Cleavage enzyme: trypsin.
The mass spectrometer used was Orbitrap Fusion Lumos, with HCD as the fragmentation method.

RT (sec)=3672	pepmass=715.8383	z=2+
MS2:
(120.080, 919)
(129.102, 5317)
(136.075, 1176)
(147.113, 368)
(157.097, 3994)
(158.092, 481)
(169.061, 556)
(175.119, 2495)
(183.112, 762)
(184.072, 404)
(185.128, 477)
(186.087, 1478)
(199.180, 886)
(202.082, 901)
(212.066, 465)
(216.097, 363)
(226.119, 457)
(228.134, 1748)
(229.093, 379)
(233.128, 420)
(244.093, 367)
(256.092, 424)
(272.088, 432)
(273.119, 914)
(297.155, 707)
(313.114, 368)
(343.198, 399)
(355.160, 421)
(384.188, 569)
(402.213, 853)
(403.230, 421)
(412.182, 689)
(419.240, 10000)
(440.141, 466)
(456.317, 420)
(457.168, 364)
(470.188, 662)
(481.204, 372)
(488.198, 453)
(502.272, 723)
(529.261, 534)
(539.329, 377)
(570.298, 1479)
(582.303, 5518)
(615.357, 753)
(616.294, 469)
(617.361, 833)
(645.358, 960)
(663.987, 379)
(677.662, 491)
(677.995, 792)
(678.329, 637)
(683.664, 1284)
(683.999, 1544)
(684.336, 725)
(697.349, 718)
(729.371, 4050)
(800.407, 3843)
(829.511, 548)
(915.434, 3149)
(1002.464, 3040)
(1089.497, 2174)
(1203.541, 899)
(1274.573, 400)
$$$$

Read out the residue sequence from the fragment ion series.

For precursor m/z 715.8383 and charge 2+: neutral mass 1429.662 Da.

y ions in order from the C-terminus, measured from water plus a proton (19.018):
y1 175.119: +156.101 = R
y3 419.240: +244.121 = a gap consistent with F + P, or L/I + M
y4 582.303: +163.063 = Y
y5 729.371: +147.068 = F
y6 800.407: +71.036 = A
y7 915.434: +115.027 = D
y8 1002.464: +87.030 = S
y9 1089.497: +87.033 = S
y10 1203.541: +114.044 = N
y11 1274.573: +71.032 = A
Intact peptide (MH+) less the final y ion: 156.10 = a gap consistent with R, or G + V

b ladder (N-terminus first), start = proton (1.007):
b? 157.097: +156.090 = a gap consistent with R, or G + V
b? 228.134: +71.037 = A

Reading, N- to C-terminus: <156.090>ANSSDAFY<244.121>R (unresolved stretches are given as masses).

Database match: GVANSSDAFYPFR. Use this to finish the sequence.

156.090 = GV (calculated 156.090)
244.121 = PF (calculated 244.121)
Whole peptide: calculated 1429.663 Da, measured 1429.662.

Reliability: firm, 99%
Peak annotations: 120.080 (imm F), 129.102 (a2), 136.075 (imm Y), 157.097 (b2), 158.092 (y1-NH3), 175.119 (y1), 184.072 (int(NS-H2O)), 186.087 (int(AN)), 202.082 (int(NS)), 228.134 (b3), 273.119 (int(ANS)), 402.213 (y3-NH3), 412.182 (b5-NH3), 419.240 (y3), 582.303 (y4), 729.371 (y5), 800.407 (y6), 915.434 (y7), 1002.464 (y8), 1089.497 (y9), 1203.541 (y10), 1274.573 (y11)